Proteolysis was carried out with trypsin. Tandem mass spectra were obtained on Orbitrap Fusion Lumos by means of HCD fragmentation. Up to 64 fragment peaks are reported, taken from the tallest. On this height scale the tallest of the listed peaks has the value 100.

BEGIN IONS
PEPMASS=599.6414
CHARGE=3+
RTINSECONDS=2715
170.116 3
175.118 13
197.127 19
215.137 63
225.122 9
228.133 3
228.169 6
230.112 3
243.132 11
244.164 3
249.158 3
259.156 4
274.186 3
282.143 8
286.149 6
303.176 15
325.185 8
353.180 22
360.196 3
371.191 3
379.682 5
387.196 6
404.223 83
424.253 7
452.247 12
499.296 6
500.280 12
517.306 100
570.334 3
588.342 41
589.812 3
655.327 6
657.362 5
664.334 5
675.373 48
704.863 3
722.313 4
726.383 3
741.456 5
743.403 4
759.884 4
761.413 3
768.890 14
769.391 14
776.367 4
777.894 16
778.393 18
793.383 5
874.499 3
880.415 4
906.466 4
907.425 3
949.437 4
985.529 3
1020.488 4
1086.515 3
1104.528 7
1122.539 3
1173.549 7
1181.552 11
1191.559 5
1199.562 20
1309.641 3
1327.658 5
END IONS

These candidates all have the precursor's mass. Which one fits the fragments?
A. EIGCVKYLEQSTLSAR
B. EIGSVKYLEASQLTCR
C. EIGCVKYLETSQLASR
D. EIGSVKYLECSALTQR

Result: D, EIGSVKYLECSALTQR. The b and y ion matches total 5 for A, 5 for B, 5 for C and 11 for D.

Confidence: 99%
Fragment matches: y1 = 175.118, a2 = 215.137, b2-H2O = 225.122, int VK = 228.169, int TQ = 230.112, b2 = 243.132, y4 2+ = 259.156, b3-H2O = 282.143, y2-NH3 = 286.149, y2 = 303.176, y3-NH3 = 387.196, y3 = 404.223, y4-H2O = 499.296, y4-NH3 = 500.280, y4 = 517.306, y5-H2O = 570.334, y5 = 588.342, y6-H2O = 657.362, y6 = 675.373, y14-H2O 2+ = 768.890, y14-H2O 2+ isotope = 769.391, y14 2+ = 777.894, y14 2+ isotope = 778.393, y8 = 907.425, b10-H2O = 1104.528, b10 = 1122.539, b11-H2O = 1191.559